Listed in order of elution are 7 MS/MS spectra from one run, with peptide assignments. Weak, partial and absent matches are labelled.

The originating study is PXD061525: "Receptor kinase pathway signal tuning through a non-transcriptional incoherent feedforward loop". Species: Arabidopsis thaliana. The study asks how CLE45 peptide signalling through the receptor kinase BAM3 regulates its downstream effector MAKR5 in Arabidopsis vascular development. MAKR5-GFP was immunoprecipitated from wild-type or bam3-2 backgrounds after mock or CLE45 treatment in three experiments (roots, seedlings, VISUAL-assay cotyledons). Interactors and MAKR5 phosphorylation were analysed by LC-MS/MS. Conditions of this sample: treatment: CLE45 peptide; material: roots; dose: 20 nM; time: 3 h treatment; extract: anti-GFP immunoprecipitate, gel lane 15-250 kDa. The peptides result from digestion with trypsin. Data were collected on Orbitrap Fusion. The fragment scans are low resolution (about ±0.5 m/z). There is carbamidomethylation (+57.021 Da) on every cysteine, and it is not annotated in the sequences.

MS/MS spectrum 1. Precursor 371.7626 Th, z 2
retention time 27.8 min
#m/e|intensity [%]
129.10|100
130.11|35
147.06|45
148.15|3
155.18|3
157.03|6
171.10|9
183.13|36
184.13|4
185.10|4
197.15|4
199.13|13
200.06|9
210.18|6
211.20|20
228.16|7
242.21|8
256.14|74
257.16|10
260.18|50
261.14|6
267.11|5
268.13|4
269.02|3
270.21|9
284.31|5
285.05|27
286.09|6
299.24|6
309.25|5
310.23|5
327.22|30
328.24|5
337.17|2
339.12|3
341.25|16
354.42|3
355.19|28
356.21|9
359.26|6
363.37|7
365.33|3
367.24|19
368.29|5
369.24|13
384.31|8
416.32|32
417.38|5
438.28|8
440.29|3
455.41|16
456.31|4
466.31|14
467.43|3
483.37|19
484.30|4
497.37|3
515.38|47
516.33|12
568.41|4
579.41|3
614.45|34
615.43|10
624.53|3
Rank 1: KVVGVIK
Certainty: 0.95
Modifications: none; Theoretical neutral mass: 741.5113 Da; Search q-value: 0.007
Assigned peaks: y1-18 at 129.10; y1 at 147.06; b2-18 at 210.18; b2-17 at 211.20; b2 at 228.16; y2-18 or b5(2+) at 242.21; y2 at 260.18; a3 at 299.24; b3-18 at 309.25; b3-17 at 310.23; b3 at 327.22; y3-18 at 341.25; y3 at 359.26; b4-17 at 367.24; b4-17 iso1 at 368.29; b4 at 384.31; y4 at 416.32; y4 iso1 at 417.38; b5-17 at 466.31; b5-17 iso1 at 467.43; b5 at 483.37; b5 iso1 at 484.30; y5-18 at 497.37; y5 at 515.38; y5 iso1 at 516.33; a6 at 568.41; b6-17 at 579.41; y6 at 614.45; y6 iso1 at 615.43

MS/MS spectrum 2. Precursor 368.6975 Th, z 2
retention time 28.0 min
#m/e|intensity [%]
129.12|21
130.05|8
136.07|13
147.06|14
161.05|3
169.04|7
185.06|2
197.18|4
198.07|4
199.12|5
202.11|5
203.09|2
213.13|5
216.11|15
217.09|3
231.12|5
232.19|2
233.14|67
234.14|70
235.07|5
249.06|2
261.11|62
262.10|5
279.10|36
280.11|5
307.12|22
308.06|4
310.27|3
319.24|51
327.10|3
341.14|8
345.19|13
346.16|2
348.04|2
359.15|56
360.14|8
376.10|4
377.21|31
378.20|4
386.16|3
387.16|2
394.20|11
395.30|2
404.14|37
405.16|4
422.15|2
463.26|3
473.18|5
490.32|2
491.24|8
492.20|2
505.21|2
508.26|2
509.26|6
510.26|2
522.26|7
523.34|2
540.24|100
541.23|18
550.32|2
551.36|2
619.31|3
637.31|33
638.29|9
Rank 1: unassigned

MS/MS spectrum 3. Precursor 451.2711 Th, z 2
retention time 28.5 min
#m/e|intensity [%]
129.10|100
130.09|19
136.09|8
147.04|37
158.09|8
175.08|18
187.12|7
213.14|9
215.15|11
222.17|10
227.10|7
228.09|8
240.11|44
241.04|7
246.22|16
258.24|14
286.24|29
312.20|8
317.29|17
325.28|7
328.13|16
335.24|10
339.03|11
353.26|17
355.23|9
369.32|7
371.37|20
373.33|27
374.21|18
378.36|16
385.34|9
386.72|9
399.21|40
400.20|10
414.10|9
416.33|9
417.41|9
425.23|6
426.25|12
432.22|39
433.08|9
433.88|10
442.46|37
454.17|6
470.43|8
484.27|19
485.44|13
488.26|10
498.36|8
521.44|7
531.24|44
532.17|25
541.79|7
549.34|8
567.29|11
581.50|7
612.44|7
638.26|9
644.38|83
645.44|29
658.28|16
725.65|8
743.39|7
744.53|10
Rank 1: EKLVDAVK
Certainty: 0.99
Modifications: none; Theoretical neutral mass: 900.5280 Da; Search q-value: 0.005
Assigned peaks: y1-18 at 129.10; y1 at 147.04; y2-18 at 228.09; b2-18 at 240.11; y2 at 246.22; b2 at 258.24; y3 at 317.29; b3-18 at 353.26; b3 at 371.37; y7(2+) at 386.72; y4 at 432.22; y4 iso1 at 433.08; precursor-18(2+) at 442.46; b4 at 470.43; y5 at 531.24; b5-18 at 567.29; y6 at 644.38; y6 iso1 at 645.44

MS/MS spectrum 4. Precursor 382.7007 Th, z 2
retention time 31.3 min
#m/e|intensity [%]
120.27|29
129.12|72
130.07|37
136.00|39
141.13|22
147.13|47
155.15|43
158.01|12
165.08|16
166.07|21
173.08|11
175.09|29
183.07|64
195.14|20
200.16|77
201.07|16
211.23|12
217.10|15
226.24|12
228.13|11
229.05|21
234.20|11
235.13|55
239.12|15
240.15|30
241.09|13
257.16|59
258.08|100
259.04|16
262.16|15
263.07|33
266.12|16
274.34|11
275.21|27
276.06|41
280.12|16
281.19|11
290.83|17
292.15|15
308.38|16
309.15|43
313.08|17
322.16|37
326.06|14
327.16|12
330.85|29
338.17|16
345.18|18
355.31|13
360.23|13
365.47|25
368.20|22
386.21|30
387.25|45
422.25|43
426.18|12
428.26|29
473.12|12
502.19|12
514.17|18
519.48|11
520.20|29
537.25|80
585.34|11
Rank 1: unassigned

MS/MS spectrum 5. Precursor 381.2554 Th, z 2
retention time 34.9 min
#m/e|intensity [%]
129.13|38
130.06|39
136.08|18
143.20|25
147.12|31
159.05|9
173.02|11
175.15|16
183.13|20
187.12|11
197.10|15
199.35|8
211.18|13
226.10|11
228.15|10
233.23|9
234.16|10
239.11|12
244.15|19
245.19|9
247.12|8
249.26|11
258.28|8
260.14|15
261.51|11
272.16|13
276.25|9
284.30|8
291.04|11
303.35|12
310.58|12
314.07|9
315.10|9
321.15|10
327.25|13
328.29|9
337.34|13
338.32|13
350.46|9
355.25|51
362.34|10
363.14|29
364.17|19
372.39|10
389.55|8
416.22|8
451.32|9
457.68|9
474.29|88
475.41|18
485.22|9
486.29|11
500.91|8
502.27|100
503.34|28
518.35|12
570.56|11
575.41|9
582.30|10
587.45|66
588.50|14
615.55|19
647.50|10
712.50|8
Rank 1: none found

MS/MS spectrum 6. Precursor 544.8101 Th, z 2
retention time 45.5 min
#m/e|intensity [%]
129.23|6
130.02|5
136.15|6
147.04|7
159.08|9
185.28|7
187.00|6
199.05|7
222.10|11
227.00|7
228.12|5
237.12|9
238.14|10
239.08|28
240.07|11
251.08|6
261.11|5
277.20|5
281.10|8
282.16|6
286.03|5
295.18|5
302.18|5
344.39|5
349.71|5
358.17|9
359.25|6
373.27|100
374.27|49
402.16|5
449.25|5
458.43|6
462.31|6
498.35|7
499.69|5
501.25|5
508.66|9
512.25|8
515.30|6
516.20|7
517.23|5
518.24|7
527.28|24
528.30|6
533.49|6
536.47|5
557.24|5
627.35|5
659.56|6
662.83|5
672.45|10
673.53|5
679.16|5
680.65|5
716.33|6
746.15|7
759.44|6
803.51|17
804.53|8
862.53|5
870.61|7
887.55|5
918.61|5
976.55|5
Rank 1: unidentified

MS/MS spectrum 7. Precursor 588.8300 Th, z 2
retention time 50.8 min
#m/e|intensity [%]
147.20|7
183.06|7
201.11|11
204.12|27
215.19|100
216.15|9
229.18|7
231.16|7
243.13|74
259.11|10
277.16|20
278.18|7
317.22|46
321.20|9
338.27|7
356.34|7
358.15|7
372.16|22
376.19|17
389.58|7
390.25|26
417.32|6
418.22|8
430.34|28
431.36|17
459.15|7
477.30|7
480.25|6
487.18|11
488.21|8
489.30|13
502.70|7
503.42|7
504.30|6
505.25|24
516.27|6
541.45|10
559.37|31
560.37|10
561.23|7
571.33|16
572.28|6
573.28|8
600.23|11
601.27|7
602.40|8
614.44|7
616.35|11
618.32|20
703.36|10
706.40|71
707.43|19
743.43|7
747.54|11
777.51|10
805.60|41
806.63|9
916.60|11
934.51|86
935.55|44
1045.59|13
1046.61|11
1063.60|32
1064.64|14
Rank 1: not identified